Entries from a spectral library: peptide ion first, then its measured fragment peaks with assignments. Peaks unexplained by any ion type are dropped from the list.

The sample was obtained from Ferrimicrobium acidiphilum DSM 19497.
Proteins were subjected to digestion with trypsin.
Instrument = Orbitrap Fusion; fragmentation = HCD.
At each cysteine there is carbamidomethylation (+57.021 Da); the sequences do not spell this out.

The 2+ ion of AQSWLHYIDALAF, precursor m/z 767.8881
166.09 29 y(1)
200.10 9 b(2)
237.12 18 y(2)
557.77 17 b(9)²⁺
584.78 11 b(10)-NH3²⁺
593.29 29 b(10)²⁺
723.36 12 b(6)
858.43 7 a(7)
886.43 14 b(7)
999.52 11 b(8)
1114.53 31 b(9)
1185.57 100 b(10)
1298.66 48 b(11)
1369.69 12 b(12)
ID confidence: high, 99%

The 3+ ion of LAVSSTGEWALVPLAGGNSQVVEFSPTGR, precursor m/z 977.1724
159.09 4 immonium W
183.15 7 int. PL-CO
185.13 3 b(2)
211.14 7 int. PL
282.18 8 int. PLA
430.24 27 y(4)
510.27 6 int. PLAGGN
517.27 37 y(5)
664.34 27 y(6)
727.36 5 b(8)-H2O
745.37 8 b(8)
793.38 43 y(7)
849.43 7 y(17)-H2O²⁺
849.93 18 y(17)-NH3²⁺
858.44 100 y(17)²⁺
892.45 58 y(8)
899.46 5 y(18)-NH3²⁺
907.97 12 y(18)²⁺
913.44 7 b(9)-H2O
931.45 15 b(9)
984.48 5 b(10)-H2O
991.52 29 y(9)
1002.49 27 b(10)
1097.56 8 b(11)-H2O
1101.56 9 y(10)-H2O
1115.57 37 b(11)
1119.58 13 y(10)
1196.63 10 b(12)-H2O
1206.61 11 y(11)
1214.64 37 b(12)
1377.68 9 y(13)
1417.66 6 y(14)-NH3
1434.69 32 y(14)
1505.73 13 y(15)
1698.84 6 y(17)-NH3
1715.87 29 y(17)
ID confidence: high, 99%

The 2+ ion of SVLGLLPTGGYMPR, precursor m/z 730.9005
159.11 3 a(2)
187.11 4 b(2)
272.17 2 y(2)
284.20 6 int. LGL
300.19 1 b(3)
339.20 9 b(4)-H2O
357.21 6 b(4)
397.28 2 int. LGLL
425.28 1 int. LLPT
439.71 4 y(8)²⁺
442.30 6 a(5)
452.29 14 b(5)-H2O
470.30 9 b(5)
496.26 2 y(9)²⁺
555.39 3 a(6)
565.37 5 b(6)-H2O
583.38 3 b(6)
637.85 2 y(12)²⁺
680.32 2 y(6)
781.36 2 y(7)
860.41 2 y(8)-H2O
878.42 100 y(8)
991.50 27 y(9)
1104.58 4 y(10)
1161.61 13 y(11)
ID confidence: high, 99%

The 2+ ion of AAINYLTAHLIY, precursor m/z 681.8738
136.08 40 immonium Y
143.08 18 b(2)
182.08 31 y(1)
228.13 24 int. IN
256.17 19 b(3)
478.26 69 b(9)²⁺
717.39 24 y(6)
812.48 28 y(7)-H2O
830.48 48 y(7)
955.50 46 b(9)
993.53 40 y(8)
1068.59 100 b(10)
1107.59 88 y(9)
1181.67 38 b(11)
ID confidence: high, 99%